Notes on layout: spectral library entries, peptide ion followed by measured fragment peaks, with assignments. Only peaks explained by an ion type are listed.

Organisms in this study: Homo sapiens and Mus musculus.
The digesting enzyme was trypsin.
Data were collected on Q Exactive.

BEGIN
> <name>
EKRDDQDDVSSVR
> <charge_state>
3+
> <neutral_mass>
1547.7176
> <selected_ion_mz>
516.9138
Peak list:
158.093|5 [y1-NH3]
169.097|8 [internal VS-H2O]
175.119|34 [y1]
187.108|6 [internal VS]
274.187|5 [y2]
313.649|11 [b5-H2O++]
361.220|20 [y3]
435.193|8 [b7-H2O++]
444.200|10 [b7++]
448.252|100 [y4]
492.704|11 [b8-H2O++]
501.711|23 [b8++]
510.911|7 [parent-H2O+++]
511.247|8 [parent-H2O+++ isotope]
547.321|33 [y5]
644.300|10 [b5]
646.302|6 [y11++]
662.349|26 [y6]
777.377|16 [y7]
887.388|5 [b7]
984.404|6 [b8-H2O]
1002.416|10 [b8]
END
Confidence in the match: 0.99